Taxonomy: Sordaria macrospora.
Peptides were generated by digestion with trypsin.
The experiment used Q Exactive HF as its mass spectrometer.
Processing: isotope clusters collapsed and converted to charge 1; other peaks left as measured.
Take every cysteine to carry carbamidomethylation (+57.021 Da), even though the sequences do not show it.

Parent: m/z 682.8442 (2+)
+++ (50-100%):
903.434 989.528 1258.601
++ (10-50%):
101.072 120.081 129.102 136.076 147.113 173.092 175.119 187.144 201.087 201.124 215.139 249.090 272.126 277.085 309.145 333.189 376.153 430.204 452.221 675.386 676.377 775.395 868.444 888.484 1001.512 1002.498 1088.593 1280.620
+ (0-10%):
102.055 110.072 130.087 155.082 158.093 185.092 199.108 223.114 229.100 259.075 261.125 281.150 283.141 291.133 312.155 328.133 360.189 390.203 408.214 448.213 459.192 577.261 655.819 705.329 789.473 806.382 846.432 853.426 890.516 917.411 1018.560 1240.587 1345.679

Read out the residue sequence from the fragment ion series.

The 2+ precursor at m/z 682.8442 corresponds to a neutral mass of 1363.674 Da.

y ions in order from the C-terminus, measured from water plus a proton (19.018):
y1 175.119: +156.101 = R
y3 333.189: +158.070 = tentatively A + S, or G + T, order unknown
y4 448.213: +115.024 = D
y5 577.261: +129.048 = E
y7 775.395: +198.134 = a mass that would fit V + V
y8 888.484: +113.089 = L/I
y9 989.528: +101.044 = T
y10 1088.593: +99.065 = V
The gap from the last y ion to the whole peptide (MH+) is 276.09, which corresponds to tentatively E + M(+15.99), order unknown

b series from the N-terminal end, starting value H+ (1.007):
b2 277.085: +276.078 = tentatively E + M(+15.99), order unknown
b3 376.153: +99.068 = V

Together the steps give {276.078}VTL{198.134}ED{158.070}R, with each open stretch written as its mass. L = Leu or Ile.

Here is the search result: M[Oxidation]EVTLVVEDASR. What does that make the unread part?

Gap 276.078 -> M[Oxidation]E (276.078)
Gap 198.134 -> VV (198.137)
Gap 158.070 -> AS (158.069)
Peptide mass: 1363.665 Da (calculated).

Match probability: 90%
Peak labels: 102.055 = immonium E, 158.093 = y1-17, 175.119 = y1, 249.090 = a2, 259.075 = b2-18, 277.085 = b2, 312.155 = b3-64, 333.189 = y3, 376.153 = b3, 430.204 = y4-18, 448.213 = y4, 459.192 = b4-18, 577.261 = y5, 775.395 = y7, 888.484 = y8, 989.528 = y9, 1088.593 = y10